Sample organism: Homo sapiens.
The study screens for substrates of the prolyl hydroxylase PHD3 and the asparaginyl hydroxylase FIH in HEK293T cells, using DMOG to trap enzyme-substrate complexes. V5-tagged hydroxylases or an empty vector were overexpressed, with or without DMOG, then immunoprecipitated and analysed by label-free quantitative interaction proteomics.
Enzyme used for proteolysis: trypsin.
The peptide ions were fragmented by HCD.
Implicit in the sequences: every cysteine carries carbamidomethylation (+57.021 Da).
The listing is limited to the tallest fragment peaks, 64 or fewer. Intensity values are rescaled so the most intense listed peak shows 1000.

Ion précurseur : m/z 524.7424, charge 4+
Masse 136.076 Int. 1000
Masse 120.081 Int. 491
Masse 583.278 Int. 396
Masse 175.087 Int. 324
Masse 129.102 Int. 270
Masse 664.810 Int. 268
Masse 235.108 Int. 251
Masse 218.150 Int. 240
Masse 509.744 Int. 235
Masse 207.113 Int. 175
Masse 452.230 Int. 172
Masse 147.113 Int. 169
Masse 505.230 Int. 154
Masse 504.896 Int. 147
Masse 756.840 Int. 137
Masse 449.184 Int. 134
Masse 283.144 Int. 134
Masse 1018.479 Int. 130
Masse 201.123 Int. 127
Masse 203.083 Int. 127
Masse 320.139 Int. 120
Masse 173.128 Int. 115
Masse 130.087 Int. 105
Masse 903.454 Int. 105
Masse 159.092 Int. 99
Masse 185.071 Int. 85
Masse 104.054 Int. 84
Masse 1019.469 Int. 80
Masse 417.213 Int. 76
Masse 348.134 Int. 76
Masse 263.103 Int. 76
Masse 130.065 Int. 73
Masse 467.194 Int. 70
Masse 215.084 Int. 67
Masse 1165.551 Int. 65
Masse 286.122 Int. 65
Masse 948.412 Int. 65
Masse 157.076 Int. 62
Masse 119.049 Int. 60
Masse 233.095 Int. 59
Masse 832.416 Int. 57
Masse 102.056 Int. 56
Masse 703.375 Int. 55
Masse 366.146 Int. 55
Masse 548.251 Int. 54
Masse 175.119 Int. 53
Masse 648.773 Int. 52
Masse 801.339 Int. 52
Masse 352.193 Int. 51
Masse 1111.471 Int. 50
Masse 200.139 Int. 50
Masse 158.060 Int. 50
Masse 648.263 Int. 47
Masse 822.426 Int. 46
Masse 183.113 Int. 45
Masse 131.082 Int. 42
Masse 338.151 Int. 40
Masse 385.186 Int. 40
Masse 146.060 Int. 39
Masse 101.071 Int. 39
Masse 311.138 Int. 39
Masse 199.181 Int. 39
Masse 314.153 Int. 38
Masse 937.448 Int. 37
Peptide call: YAMTVW(ox)YFDAEERAEAK - 75% / YAM(ox)TVWYFDAEERAEAK - 20%
Taxon: Homo sapiens | Observed mass: 2094.940 Da
Peak identities for the first candidate:
* 147.113 = y1+ +K
* 218.150 = y2+ +A
* 703.375 = y6+
* 352.193 = y6++
* 832.416 = y7+ +E
* 903.454 = y8+ +A
* 452.230 = y8++
* 1018.479 = y9+ +D
* 509.744 = y9++
* 1165.551 = y10+ +F
* 583.278 = y10++
* 664.810 = y11++ +Y
* 235.108 = b2+ +YA
* 366.146 = b3+ +M
* 467.194 = b4+ +T
* 129.102 = y1-H2O+
* 130.087 = y1-NH3+
* 200.139 = y2-H2O+
* 201.123 = y2-NH3+
* 756.840 = y12-H2O++
* 348.134 = b3-H2O+
* 449.184 = b4-H2O+
* 548.251 = b5-H2O+
* 207.113 = a2+
* 338.151 = a3+
* 215.084 = internal MT-H2O
* 233.095 = internal MT
* 263.103 = internal FD
* 283.144 = internal YF-CO
* 311.138 = internal YF
* 102.056 = imm E
* 104.054 = imm M
* 120.081 = imm F
* 136.076 = imm Y
* 159.092 = imm W